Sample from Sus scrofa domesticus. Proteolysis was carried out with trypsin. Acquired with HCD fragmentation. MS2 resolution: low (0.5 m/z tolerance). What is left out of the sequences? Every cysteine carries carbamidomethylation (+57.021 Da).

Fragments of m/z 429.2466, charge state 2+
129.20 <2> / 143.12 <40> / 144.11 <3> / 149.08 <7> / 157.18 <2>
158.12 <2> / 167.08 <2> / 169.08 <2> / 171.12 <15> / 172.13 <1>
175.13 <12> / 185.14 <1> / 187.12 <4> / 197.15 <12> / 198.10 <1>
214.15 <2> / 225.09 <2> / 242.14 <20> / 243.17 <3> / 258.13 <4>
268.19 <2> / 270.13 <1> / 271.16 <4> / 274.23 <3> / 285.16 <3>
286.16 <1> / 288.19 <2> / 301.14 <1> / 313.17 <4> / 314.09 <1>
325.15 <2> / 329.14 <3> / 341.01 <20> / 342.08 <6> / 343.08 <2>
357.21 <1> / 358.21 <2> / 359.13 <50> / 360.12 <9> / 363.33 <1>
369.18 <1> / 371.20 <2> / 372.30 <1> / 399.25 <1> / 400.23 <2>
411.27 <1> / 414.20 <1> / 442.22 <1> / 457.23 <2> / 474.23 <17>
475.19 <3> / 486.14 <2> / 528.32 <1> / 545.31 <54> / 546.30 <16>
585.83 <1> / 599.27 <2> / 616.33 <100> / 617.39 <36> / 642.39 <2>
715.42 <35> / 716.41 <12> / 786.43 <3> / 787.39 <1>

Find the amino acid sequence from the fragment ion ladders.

The precursor, m/z 429.2466 with charge state 2+, has neutral mass 856.479 Da.

The y series goes from the C-terminus, and its starting value is water plus a proton (19.018):
y1 175.13: +156.11 = R
y2 288.19: +113.06 = L/I
y3 359.13: +70.94 = A
y4 474.23: +115.10 = D
y5 545.31: +71.08 = A
y6 616.33: +71.02 = A
y7 715.42: +99.09 = V
y8 786.43: +71.01 = A
Interval from the last y ion to the full peptide (MH+): 71.06 = A

The b series is read from the N-terminus and starts from a proton (1.007):
b2 143.12: +142.11 = tentatively A + A
b3 242.14: +99.02 = V
b4 313.17: +71.03 = A

Calculated mass 856.477 Da; matched peptide AAVAADALR. Caveat: nothing in these steps tells L from I.

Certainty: secure, 99%
Peaks accounted for:
| m/z | ion |
|---|---|
| 143.12 | b2 |
| 175.13 | y1 |
| 214.15 | a3 |
| 242.14 | b3 |
| 271.16 | y2-NH3 |
| 285.16 | a4 |
| 288.19 | y2 |
| 313.17 | b4 |
| 358.21 | y7++ |
| 359.13 | y3 |
| 360.12 | y3 iso1 |
| 474.23 | y4 |
| 475.19 | y4 iso1 |
| 545.31 | y5 |
| 546.30 | y5 iso1 |
| 616.33 | y6 |
| 617.39 | y6 iso1 |
| 715.42 | y7 |
| 716.41 | y7 iso1 |
| 786.43 | y8 |
| 787.39 | y8 iso1 |